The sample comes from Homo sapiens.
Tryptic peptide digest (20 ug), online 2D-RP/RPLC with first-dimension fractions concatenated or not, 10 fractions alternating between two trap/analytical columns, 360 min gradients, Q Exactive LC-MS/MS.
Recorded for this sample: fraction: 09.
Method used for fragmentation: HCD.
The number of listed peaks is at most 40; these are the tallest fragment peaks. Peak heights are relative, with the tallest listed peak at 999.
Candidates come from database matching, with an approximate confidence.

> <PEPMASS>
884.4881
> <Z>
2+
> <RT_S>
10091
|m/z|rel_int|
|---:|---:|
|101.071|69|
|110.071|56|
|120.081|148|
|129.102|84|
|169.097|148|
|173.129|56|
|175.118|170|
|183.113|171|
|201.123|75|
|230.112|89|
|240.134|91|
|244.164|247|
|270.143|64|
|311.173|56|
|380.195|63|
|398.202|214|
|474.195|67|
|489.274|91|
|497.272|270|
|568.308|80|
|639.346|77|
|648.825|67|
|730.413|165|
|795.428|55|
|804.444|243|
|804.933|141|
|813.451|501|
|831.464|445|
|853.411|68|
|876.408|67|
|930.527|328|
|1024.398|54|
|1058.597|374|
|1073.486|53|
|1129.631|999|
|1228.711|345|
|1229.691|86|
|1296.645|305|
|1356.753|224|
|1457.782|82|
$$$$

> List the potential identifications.
AAPATQVAQVTLQSVQR
Est. probability: 99%

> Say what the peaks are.
101.07 (Q immonium), 169.10 (internal-AP), 173.13 (internal-VT-CO), 175.12 (y1), 183.11 (internal-VT-H2O), 201.12 (internal-VT), 230.11 (internal-TQ), 240.13 (b3), 270.14 (internal-PAT), 311.17 (b4), 398.20 (internal-PATQ), 489.27 (y4), 497.27 (internal-PATQV), 568.31 (internal-PATQVA), 639.35 (b7), 730.41 (y6), 804.44 (y15-H2O^2), 804.93 (y15-NH3^2), 813.45 (y15^2), 831.46 (y7), 930.53 (y8), 1058.60 (y9), 1129.63 (y10), 1228.71 (y11), 1356.75 (y12), 1457.78 (y13)